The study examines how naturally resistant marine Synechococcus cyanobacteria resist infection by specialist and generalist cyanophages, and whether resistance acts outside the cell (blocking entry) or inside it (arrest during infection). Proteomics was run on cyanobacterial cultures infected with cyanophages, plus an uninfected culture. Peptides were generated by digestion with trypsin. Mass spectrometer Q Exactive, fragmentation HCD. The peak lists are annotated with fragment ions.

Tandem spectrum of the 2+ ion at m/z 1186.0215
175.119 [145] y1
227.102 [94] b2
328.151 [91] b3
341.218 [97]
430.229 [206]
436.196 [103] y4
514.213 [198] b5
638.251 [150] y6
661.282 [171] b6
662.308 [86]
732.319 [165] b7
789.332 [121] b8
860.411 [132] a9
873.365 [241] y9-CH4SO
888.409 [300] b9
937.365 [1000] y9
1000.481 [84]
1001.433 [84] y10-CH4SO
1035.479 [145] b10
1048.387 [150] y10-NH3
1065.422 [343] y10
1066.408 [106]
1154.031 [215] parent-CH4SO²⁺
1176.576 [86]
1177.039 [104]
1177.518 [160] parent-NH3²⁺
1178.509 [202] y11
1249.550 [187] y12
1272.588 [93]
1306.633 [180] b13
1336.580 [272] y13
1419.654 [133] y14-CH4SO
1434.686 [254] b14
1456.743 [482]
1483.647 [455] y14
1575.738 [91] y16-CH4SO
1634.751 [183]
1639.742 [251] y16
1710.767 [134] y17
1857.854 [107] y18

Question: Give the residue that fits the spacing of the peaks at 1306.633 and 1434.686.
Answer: A difference of 128.053 is observed; it matches glutamine (Q), residue mass 128.059.

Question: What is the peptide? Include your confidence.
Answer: PETGEFAGVFSAIQPSDSDM[+15.9949]GGR 90%

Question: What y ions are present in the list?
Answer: y1, y4, y6, y9, y10, y11, y12, y13, y14, y16, y17 and y18.

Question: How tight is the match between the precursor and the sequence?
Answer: By calculation the m/z is 1186.0290, which means an error of -6.3 ppm.